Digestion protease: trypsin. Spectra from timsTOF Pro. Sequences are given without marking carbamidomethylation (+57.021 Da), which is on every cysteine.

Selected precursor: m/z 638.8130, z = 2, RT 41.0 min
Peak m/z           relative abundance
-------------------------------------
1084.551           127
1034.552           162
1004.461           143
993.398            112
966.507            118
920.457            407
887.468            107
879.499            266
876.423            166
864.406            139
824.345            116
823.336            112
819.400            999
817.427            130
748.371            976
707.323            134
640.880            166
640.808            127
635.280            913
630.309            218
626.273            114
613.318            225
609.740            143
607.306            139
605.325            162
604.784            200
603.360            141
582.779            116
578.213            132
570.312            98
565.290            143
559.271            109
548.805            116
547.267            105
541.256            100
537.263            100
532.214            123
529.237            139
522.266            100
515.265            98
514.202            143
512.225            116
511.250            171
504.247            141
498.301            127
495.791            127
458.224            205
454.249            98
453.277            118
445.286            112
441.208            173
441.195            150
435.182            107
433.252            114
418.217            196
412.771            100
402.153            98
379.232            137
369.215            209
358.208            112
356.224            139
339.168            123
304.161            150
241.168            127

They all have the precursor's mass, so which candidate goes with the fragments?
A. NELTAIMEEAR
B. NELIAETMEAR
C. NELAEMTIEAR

Selected: A, NELTAIMEEAR. b and y ions with a match: 6 for A, 1 for B and 1 for C.

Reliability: secure
Interpreted peaks:
339.17  b3-18
441.20  b4-17
458.22  b4
504.25  y4
511.25  b5-18
512.23  b5-17
630.31  precursor-17(2+)
635.28  y5
748.37  y6
819.40  y7
920.46  y8